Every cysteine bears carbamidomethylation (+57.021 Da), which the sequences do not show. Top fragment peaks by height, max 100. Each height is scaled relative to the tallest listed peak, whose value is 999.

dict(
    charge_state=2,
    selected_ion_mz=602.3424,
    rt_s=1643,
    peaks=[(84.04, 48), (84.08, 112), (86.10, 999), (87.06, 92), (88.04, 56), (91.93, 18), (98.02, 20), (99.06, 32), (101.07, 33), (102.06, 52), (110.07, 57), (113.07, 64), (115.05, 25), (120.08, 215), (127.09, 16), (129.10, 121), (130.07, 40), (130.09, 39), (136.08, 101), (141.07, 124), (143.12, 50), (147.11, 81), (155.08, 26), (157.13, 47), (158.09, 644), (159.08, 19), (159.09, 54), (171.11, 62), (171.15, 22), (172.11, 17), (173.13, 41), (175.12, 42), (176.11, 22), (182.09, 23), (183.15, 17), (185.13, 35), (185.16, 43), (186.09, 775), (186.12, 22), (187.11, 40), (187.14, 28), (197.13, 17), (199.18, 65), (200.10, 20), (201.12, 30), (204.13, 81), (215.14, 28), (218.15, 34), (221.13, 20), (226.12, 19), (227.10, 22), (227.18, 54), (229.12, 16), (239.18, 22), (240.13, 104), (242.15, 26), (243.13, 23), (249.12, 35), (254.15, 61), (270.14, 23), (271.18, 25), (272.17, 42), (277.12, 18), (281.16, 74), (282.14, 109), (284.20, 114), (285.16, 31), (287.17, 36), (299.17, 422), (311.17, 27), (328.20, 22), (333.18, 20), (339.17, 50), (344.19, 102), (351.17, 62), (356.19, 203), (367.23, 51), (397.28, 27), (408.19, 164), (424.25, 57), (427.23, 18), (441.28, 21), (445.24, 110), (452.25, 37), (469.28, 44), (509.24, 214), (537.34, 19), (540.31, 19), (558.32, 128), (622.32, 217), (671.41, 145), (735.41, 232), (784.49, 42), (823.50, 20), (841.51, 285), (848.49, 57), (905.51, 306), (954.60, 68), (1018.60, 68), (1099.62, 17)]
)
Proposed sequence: NAIGIILTGM[Oxidation]GK
Certainty: 0.99
Mods: oxidation on M10; Precursor mass error: +0.8 ppm; Intensity explained: 79%; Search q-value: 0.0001; Measured neutral mass: 1202.670 Da
Peak labels: 147.11 is y1 | 204.13 is y2 | 351.17 is y3 | 408.19 is y4 | 509.24 is y5 | 622.32 is y6 | 735.41 is y7 | 848.49 is y8 | 905.51 is y9 | 1018.60 is y10 | 186.09 is b2 | 299.17 is b3 | 356.19 is b4 | 469.28 is b5 | 129.10 is y1-H2O | 130.09 is y1-NH3 | 186.12 is y2-H2O | 187.11 is y2-NH3 | 287.17 is y3-CH4SO | 344.19 is y4-CH4SO | 445.24 is y5-CH4SO | 558.32 is y6-CH4SO | 671.41 is y7-CH4SO | 784.49 is y8-CH4SO | 841.51 is y9-CH4SO | 954.60 is y10-CH4SO | 281.16 is b3-H2O | 282.14 is b3-NH3 | 339.17 is b4-NH3 | 452.25 is b5-NH3 | 87.06 is a1 | 158.09 is a2 | 271.18 is a3 | 328.20 is a4 | 441.28 is a5 | 141.07 is internal TG-H2O | 143.12 is internal IG-CO | 157.13 is internal AI-CO | 159.08 is internal TG | 171.11 is internal IG | 185.13 is internal AI | 187.14 is internal LT-CO | 197.13 is internal LT-H2O | 199.18 is internal II-CO | 215.14 is internal LT | 227.18 is internal II | 242.15 is internal AIG | 284.20 is internal IGI | 397.28 is internal IGII | 84.08 is K-NH3 immonium | 86.10 is L/I immonium

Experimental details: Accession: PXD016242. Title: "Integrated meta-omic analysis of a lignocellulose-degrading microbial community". Conditions of this sample: organism: SEM1b microbial consortium (Ruminiclostridium thermocellum, Coprothermobacter proteolyticus, Methanothermobacter thermautotrophicus and others); material: cells from culture; medium: spruce cellulose medium; time: 13 h. Digestion protease: trypsin. Data were collected with HCD fragmentation on Q Exactive.